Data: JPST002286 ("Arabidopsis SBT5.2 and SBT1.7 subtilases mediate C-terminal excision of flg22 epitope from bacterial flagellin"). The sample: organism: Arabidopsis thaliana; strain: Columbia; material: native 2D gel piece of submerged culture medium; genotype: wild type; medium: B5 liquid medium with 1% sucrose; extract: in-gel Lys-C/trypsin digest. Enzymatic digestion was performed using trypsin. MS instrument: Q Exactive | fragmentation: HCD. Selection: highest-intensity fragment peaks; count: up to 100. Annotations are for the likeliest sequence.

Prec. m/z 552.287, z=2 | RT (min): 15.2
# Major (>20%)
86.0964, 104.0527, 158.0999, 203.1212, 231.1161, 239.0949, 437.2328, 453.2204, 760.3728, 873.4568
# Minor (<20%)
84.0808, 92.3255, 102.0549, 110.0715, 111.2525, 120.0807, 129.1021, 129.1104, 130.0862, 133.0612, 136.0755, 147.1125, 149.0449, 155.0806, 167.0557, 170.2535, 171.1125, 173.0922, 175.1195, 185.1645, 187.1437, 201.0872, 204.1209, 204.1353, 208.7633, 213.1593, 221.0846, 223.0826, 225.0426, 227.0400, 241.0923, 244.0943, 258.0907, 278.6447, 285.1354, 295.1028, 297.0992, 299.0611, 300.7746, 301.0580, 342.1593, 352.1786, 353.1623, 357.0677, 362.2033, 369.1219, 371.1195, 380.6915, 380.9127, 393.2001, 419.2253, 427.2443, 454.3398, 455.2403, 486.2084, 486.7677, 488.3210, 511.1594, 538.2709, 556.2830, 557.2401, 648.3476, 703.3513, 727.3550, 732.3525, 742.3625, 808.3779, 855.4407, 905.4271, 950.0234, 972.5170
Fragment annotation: y1 (147.11) | y2 (204.14) | y4 (362.20) | y5 (419.23) | y6 (556.28) | y6^2+ (278.64) | y7 (703.35) | y7^2+ (352.18) | y8 (760.37) | y8^2+ (380.69) | y9 (873.46) | y9^2+ (437.23) | y10 (972.52) | y10^2+ (486.77) | b2 (231.12) | b7 (742.36) | y1-H2O (129.10) | y1-NH3 (130.09) | y6-H2O (538.27) | y9-H2O (855.44) | a2 (203.12) | internal-IG (171.11) | internal-VI-CO (185.16) | internal-VI (213.16) | internal-FH (285.14) | internal-IGFH (455.24) | K-NH3 immonium (84.08) | L/I immonium (86.10) | M immonium (104.05) | H immonium (110.07) | F immonium (120.08)
Possible identities:
  MVIGFHGSAGK - firm, 99%
Calculated monoisotopic mass: 1102.5593 Da
Bonds covered: 9 of 10
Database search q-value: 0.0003
Observed mass: 1102.559 Da
Order not shown by the fragments: S8-A9
Probable second peptide in the scan: AEPC(cam)C(cam)SIIR (2+), giving y1 (175.12) | b2 (201.09) | y4 (488.32) | y5 (648.35) | y6 (808.38) | y7 (905.43)